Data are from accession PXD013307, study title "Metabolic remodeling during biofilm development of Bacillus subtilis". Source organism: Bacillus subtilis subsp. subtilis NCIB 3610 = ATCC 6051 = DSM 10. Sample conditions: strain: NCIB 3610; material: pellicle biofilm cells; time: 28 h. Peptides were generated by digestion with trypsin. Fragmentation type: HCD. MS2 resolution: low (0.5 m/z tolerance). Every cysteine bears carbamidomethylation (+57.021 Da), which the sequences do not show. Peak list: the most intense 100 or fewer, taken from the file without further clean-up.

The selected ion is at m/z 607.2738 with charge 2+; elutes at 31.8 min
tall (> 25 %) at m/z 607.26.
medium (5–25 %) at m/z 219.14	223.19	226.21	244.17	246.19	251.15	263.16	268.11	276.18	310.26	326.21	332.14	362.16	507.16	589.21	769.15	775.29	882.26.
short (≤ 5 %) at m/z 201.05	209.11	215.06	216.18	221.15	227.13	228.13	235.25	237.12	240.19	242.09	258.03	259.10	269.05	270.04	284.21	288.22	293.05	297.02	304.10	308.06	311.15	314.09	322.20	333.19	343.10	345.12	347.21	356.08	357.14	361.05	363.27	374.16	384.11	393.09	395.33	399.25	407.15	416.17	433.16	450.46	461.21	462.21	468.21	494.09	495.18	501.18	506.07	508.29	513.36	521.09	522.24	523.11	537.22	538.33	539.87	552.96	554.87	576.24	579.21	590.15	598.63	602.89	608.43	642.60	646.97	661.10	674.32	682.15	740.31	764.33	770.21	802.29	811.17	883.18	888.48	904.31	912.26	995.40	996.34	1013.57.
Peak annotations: 276.18 y2, 332.14 b3, 882.26 y7, 769.15 y6, 219.14 b2, 883.18 y7 iso1, 522.24 y4, 995.40 y8, 674.32 b6-H2O, 201.05 b2-H2O, 304.10 a3, 682.15 y5, 314.09 b3-H2O, 770.21 y6 iso1, 996.34 y8 iso1, 374.16 y3-NH3
Match: M(+15.99)AILSCMDTR, probability 99%
Mass error: +2.4 ppm
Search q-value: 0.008
Taxon: Bacillus subtilis
Precursor neutral mass: 1212.533 Da